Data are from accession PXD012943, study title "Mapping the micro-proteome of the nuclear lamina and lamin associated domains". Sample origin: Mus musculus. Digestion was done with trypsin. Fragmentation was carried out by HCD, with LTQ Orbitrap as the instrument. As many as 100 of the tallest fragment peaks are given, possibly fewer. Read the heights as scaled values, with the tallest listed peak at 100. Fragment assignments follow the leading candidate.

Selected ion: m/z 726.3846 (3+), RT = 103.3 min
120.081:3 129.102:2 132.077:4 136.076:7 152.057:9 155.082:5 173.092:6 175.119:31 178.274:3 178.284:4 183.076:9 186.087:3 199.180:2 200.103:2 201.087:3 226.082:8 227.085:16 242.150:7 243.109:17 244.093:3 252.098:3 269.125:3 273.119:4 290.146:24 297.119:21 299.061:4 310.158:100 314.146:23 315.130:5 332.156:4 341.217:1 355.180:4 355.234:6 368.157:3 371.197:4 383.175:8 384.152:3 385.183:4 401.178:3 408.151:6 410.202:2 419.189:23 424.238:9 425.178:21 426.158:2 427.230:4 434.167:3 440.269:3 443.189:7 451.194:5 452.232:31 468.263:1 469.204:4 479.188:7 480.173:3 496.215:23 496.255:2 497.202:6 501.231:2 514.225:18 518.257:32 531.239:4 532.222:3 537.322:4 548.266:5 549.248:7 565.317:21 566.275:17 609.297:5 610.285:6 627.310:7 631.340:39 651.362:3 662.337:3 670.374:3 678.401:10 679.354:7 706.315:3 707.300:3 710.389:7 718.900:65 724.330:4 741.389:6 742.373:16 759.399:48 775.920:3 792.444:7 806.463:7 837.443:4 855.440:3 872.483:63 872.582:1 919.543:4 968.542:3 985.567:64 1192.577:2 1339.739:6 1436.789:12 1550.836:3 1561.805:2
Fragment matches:
718.90	y10++
985.57	y8+
872.48	y7+
759.40	y6+
631.34	y5+
518.26	y4+
175.12	y1+
452.23	internal-PK(bio)
290.15	y2+
314.15	internal-ANQ
496.22	b5-H2O+
419.19	y3+
425.18	b4-H2O+
297.12	b3-H2O+
565.32	internal-PK(bio)L
514.23	b5+
566.28	internal-NPK(bio)
243.11	internal-NQ
742.37	y6-NH3+
1436.79	y10+
678.40	internal-PK(bio)LL
424.24	internal-PK(bio)-CO
183.08	b2-H2O+
710.39	y10-NH3++
627.31	b6+
242.15	internal-LQ
443.19	b4+
806.46	internal-PK(bio)LLQ
610.29	b6-NH3+
497.20	b5-NH3+
741.39	y6-H2O+
355.23	internal-LLQ
173.09	a2+
1339.74	y9+
315.13	b3+
609.30	b6-H2O+
273.12	y2-NH3+
427.23	internal-NQAI
724.33	b7-NH3+
919.54	internal-PK(bio)LLQL
385.18	internal-ANQA
371.20	y6-H2O++
968.54	y8-NH3+
440.27	internal-K(bio)L-CO
201.09	b2+
401.18	y3-H2O+
1550.84	y11+
775.92	y11++
670.37	y9++
186.09	internal-AN
200.10	internal-QA
501.23	y4-NH3+
1192.58	b9+
426.16	b4-NH3+
468.26	internal-K(bio)L
341.22	internal-QLV
Rank 1: EANQAINPK(bio)LLQLVEDR (fairly high, 90%)
Modified residues: biotinylation on K9; Precursor mass error: +0.4 ppm; Bonds covered: 15 of 16; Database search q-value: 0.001; Protein: Probable ATP-dependent RNA helicase DDX5 (Ddx5, Q61656); Taxon: Mus musculus; Neutral mass: 2176.132 Da